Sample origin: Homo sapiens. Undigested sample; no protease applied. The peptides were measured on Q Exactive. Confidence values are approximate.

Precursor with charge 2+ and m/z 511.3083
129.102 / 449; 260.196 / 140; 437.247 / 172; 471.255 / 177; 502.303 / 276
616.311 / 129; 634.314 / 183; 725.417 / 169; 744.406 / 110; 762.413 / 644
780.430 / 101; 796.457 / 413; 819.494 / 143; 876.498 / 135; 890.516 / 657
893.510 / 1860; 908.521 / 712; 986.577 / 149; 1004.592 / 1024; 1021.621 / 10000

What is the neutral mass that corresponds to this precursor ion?
Taking the proton mass 1.00728 off the m/z and then multiplying by 2 gives 1020.602 Da.

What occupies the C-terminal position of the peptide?
Leucine or isoleucine (L/I)

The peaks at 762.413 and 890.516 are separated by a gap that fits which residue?
The residue mass of lysine (K) is 128.095, which matches the gap of 128.103.

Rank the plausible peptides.
KPASSKYKL (prob. 98%)

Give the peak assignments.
[(260.196, "y2"), (725.417, "y6"), (796.457, "y7"), (893.510, "y8"), (471.255, "b5"), (762.413, "b7"), (890.516, "b8"), (744.406, "b7-H2O"), (437.247, "b8-NH3 2+"), (502.303, "p-H2O 2+"), (634.314, "int(PASSKY)")]